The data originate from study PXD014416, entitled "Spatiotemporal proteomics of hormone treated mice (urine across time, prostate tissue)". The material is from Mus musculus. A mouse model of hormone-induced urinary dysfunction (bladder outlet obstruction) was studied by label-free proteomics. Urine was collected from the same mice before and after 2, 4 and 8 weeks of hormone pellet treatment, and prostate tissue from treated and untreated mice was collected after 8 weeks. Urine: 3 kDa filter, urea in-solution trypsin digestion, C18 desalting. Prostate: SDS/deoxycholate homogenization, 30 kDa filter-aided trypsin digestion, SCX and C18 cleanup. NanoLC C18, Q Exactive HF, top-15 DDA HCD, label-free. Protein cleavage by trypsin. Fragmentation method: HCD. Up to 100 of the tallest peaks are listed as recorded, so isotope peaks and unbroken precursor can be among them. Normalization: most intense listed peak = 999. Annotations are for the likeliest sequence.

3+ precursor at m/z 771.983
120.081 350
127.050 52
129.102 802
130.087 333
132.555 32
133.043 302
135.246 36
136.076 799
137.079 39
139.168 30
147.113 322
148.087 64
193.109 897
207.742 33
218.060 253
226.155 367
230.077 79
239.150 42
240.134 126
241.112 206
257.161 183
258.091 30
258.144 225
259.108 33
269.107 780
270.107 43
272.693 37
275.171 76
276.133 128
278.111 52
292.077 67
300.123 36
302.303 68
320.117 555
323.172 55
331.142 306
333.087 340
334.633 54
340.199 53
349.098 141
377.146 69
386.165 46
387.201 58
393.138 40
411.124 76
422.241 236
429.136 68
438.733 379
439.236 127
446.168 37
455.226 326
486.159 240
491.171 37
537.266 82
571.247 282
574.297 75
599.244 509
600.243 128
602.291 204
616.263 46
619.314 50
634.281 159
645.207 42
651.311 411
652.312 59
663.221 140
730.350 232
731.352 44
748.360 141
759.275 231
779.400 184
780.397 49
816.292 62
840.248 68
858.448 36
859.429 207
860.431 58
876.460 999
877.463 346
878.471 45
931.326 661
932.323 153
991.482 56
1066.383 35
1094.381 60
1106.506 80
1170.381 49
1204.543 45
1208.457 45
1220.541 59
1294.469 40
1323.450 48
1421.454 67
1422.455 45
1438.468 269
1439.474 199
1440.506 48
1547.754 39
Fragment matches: imm(F) = 120.08 | y1-H2O = 129.10 | y1-NH3 = 130.09 | imm(C(cam)) = 133.04 | imm(Y) = 136.08 | imm(Y) 13C = 137.08 | y1 = 147.11 | int(C(cam)G) = 218.06 | int(PK) = 226.16 | int(ND) = 230.08 | a2 = 241.11 | y2-H2O = 257.16 | y2-NH3 = 258.14 | b2 = 269.11 | b2 13C = 270.11 | y2 = 275.17 | int(FQ) = 276.13 | int(YN) = 278.11 | int(MC(cam)) = 292.08 | b5++ = 300.12 | int(C(cam)GL) = 331.14 | int(C(cam)GD) = 333.09 | int(PKN) = 340.20 | int(MC(cam)G) = 349.10 | int(NDF) = 377.15 | int(DYN) = 393.14 | b3-H2O = 411.12 | y3 = 422.24 | b3 = 429.14 | y7++ = 438.73 | y7++ 13C = 439.24 | int(LC(cam)GD) = 446.17 | int(DPKN) = 455.23 | b4 = 486.16 | int(C(cam)GLC(cam)) = 491.17 | y4 = 537.27 | a5 = 571.25 | b5 = 599.24 | b5 13C = 600.24 | int(PKNDF) = 602.29 | y5-NH3 = 634.28 | y5 = 651.31 | y5 13C = 652.31 | int(PKNDFQ) = 730.35 | int(PKNDFQ) 13C = 731.35 | b6 = 759.28 | y6 = 779.40 | y6 13C = 780.40 | b7 = 816.29 | y7-H2O = 858.45 | y7-NH3 = 859.43 | y7-NH3 13C = 860.43 | y7 = 876.46 | y7 13C = 877.46 | y7 13C2 = 878.47 | b8 = 931.33 | b8 13C = 932.32 | y8 = 991.48 | a9 = 1066.38 | b9 = 1094.38 | y9 = 1106.51 | y10 = 1220.54 | b11 = 1323.45 | b12-NH3 = 1421.45 | b12-NH3 13C = 1422.46 | b12 = 1438.47 | b12 13C = 1439.47
Peptide: HMC(cam)GLC(cam)GDYNDDPKNDFQK
Confidence: 99%
PTMs: carbamidomethylation on C3 and carbamidomethylation on C6 | Share of listed intensity explained: 82% | Backbone bonds with an ion: 17 of 18 | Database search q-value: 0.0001 | Organism: Mus musculus